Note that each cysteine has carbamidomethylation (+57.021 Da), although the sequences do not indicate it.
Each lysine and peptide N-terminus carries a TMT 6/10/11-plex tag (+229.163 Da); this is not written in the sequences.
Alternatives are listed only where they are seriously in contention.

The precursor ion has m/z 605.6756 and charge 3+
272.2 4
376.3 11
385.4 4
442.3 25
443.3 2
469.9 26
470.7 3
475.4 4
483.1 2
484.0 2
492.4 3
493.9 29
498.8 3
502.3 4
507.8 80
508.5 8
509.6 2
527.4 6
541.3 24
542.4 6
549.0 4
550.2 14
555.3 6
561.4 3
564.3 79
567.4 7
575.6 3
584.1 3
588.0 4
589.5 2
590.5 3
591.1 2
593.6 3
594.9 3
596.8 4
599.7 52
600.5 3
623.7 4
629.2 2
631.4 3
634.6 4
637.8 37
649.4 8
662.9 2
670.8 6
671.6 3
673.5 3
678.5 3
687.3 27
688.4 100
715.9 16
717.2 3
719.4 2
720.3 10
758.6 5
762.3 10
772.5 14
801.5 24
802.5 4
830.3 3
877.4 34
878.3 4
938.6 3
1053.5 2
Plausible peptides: {"SANFLDHLFVGIPR": 0.99}
Mods: only the fixed ones
Chemical formula: C82[13C]4H132N21[15N]O21
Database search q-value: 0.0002
Precursor neutral mass: 1814.005 Da
Order not fixed by the main ion series: S1-N3, P13-R14
Explained peaks: 272.2 [y2] | 442.3 [y4] | 443.3 [y4 13C] | 469.9 [y8^2] | 502.3 [b3] | 507.8 [b7^2] | 527.4 [y9^2] | 541.3 [y5] | 542.4 [y5 13C] | 564.3 [b8^2] | 599.7 [p-H2O^3] | 637.8 [b9^2] | 649.4 [b4] | 687.3 [b10^2] | 688.4 [y6] | 715.9 [b11^2] | 762.3 [b5] | 772.5 [b12^2] | 801.5 [y7] | 802.5 [y7 13C] | 877.4 [b6] | 878.3 [b6 13C] | 938.6 [y8]

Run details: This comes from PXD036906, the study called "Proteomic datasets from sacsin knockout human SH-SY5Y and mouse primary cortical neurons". The sample comes from Mus musculus. The digesting enzyme was trypsin. MS2 fragmentation method: CID. Fragment tolerance: 0.5 m/z.